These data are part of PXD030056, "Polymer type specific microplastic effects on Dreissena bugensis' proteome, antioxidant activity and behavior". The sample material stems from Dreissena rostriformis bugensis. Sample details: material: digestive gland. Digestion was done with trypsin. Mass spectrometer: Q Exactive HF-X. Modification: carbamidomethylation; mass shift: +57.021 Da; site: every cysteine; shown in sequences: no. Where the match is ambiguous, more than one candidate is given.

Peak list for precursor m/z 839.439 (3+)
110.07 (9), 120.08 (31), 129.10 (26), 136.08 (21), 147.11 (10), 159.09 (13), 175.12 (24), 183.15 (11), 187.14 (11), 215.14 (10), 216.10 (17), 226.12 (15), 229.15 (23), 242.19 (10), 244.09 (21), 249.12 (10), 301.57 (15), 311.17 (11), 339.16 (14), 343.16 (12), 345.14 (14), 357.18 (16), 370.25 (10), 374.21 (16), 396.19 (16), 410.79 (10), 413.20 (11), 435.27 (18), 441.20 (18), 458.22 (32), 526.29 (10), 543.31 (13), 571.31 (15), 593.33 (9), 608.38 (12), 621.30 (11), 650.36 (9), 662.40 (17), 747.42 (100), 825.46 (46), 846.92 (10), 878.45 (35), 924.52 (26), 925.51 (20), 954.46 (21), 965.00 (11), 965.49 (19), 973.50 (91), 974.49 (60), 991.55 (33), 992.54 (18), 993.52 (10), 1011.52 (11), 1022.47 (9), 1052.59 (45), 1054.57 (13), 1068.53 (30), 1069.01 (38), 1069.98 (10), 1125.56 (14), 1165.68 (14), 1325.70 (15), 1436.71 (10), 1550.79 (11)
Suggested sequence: LTNELPPNSPQCIQVYNIIFR 99%
Modifications: only the fixed ones; Cleavages seen: 12 of 20; Protein: Piwi (DPMN_150059, A0A9D4J1P3); Protein positions: 265-285; Measured neutral mass: 2515.295 Da
Fragment matches: 747.42 (b7-H2O) | 973.50 (y16²⁺) | 825.46 (y6) | 1052.59 (y8) | 458.22 (b4) | 120.08 (Imm-F) | 924.52 (y7) | 175.12 (y1) | 136.08 (Imm-Y) | 244.09 (internal-NE) | 965.49 (y16-NH3²⁺ M+1) | 435.27 (y3) | 441.20 (b4-NH3) | 216.10 (internal-TN) | 662.40 (y5) | 396.19 (internal-PPNS) | 357.18 (internal-NEL) | 226.12 (internal-PQ) | 1325.70 (y10) | 571.31 (b5) | 1165.68 (y9) | 345.14 (internal-TNE) | 339.16 (internal-NEL-H2O) | 543.31 (a5) | 311.17 (b3-H2O) | 187.14 (a2) | 965.00 (y16-NH3²⁺) | 1550.79 (y12) | 215.14 (b2) | 650.36 (b6-H2O)